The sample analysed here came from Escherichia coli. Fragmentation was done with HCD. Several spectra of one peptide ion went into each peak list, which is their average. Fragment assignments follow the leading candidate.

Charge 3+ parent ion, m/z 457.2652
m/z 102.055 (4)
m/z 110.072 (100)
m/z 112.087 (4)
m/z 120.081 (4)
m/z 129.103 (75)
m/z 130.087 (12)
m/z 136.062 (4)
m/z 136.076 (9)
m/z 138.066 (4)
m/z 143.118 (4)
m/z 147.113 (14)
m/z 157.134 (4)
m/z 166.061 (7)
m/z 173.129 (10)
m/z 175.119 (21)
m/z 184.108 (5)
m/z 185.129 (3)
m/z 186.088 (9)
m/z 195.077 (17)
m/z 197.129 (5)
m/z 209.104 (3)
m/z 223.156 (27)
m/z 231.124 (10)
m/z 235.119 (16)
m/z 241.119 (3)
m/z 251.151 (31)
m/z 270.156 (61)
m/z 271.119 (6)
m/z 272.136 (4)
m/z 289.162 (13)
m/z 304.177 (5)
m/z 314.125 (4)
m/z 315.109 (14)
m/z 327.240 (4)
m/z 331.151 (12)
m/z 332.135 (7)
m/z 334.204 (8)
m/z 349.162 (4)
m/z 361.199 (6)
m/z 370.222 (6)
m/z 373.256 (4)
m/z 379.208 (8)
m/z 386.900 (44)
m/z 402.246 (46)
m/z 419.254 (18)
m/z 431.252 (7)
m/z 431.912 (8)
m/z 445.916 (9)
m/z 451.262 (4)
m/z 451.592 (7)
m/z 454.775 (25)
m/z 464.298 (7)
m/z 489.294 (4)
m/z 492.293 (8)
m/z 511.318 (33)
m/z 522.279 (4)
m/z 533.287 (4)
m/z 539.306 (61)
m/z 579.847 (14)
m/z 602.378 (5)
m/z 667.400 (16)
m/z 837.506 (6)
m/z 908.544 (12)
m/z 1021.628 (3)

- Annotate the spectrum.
  imm H: 110.072
imm R-NH3: 112.087
internal LA-CO: 157.134
y1: 175.119
a2: 184.108
internal LA: 185.129
b2-NH3: 195.077
internal HL-CO: 223.156
internal PH: 235.119
internal HL: 251.151
y4++: 270.156
y2-NH3: 272.136
y2: 289.162
b3-H2O: 331.151
b3-NH3: 332.135
y5++: 334.204
b3: 349.162
internal HLAG: 379.208
y10+++: 386.900
y3: 402.246
y7++: 419.254
parent-H2O+++: 451.262
parent-NH3+++: 451.592
y8++: 454.775
y9++: 511.318
y4-NH3: 522.279
b5: 533.287
y4: 539.306
y10++: 579.847
y5: 667.400
y7: 837.506
y8: 908.544
y9: 1021.628

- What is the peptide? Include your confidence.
  NPHLAGIKHLNR (prob. 99%)